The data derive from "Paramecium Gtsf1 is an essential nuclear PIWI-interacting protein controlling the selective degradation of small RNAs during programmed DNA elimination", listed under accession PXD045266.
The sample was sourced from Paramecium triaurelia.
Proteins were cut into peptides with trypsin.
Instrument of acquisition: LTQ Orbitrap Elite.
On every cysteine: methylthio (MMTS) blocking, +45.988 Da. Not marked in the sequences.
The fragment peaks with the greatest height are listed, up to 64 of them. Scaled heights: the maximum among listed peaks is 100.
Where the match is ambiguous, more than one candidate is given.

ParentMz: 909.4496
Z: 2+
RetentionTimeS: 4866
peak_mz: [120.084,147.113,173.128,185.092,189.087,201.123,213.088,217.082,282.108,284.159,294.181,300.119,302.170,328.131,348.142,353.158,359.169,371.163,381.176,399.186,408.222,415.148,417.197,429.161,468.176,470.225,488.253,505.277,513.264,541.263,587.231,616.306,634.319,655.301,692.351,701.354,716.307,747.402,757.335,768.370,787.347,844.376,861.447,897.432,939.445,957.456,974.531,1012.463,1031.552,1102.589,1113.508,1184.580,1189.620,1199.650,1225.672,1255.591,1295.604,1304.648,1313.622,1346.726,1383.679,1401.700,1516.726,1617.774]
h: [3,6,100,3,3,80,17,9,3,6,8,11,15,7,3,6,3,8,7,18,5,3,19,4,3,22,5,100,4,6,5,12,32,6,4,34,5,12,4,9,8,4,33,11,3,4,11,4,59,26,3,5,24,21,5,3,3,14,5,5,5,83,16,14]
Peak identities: 147.113 is y1+, 294.181 is y2+, 408.222 is y3+, 505.277 is y4+, 634.319 is y5+, 747.402 is y6+, 861.447 is y7+, 974.531 is y8+, 1031.552 is y9+, 1102.589 is y10+, 1189.620 is y11+, 1304.648 is y12+, 1401.700 is y13+, 701.354 is y13++, 1516.726 is y14+, 1617.774 is y15+, 201.123 is b2+, 302.170 is b3+, 417.197 is b4+, 716.307 is b7+, 787.347 is b8+, 844.376 is b9+, 957.456 is b10+, 1184.580 is b12+, 1313.622 is b13+, 488.253 is y4-NH3+, 616.306 is y5-H2O+, 1383.679 is y13-H2O+, 692.351 is y13-H2O++, 284.159 is b3-H2O+, 399.186 is b4-H2O+, 939.445 is b10-H2O+, 1295.604 is b13-H2O+, 173.128 is a2+, 185.092 is internal DP-CO, 189.087 is internal TD-CO, 213.088 is internal DP, 217.082 is internal TD, 282.108 is internal PDS-H2O, 300.119 is internal PDS, 359.169 is internal PNF, 415.148 is internal DPDS, 429.161 is internal TDPD, 541.263 is internal PDSAGL
Possible sequences: {"SITDPDSAGLNIEPNFK": "almost certain"}
Mods: none; Monoisotopic mass: 1816.8843 Da; Error: +0.2 ppm; Matched intensity: 86%; Bonds covered: 15 of 16; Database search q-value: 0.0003; Measured neutral mass: 1816.885 Da; Stretches of unproven order: S1-I2